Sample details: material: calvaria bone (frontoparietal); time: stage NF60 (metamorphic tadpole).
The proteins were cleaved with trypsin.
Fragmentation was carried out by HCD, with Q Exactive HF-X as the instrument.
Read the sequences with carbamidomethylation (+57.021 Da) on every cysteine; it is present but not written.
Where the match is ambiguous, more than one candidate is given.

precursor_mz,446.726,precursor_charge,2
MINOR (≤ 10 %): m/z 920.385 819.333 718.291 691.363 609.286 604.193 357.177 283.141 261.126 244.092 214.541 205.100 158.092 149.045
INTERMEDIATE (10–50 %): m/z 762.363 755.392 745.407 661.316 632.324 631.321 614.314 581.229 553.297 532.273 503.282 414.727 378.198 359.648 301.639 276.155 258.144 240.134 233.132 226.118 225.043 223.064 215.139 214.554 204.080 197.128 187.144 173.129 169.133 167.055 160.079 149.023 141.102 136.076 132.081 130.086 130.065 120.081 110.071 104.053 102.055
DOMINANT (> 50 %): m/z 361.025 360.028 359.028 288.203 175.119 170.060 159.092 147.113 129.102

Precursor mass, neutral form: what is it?
It is 891.437 Da, since (m/z − 1.00728) × 2 gives that value.

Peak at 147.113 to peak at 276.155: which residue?
The two peaks differ by 129.042; this matches glutamate (E), residue mass 129.043.

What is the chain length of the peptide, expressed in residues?
It contains 7 residues.

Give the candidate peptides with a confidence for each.
#1 M(ox)LENIEK [secure]

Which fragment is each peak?
y1 147.113; y2 276.155; y4 503.282; y5 632.324; y6 745.407; b2 261.126; y1-18 129.102; y1-17 130.086; y2-18 258.144; y5-18 614.314; b2-64 197.128; b5-64 553.297; a2 233.132; p-64^2 414.727; Imm-E 102.055; Imm-M 104.053

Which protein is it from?
Olfactomedin-like protein 3 (olfml3, B5MFE9), residues 64 to 70; the same sequence is also encoded elsewhere (other genes: 2).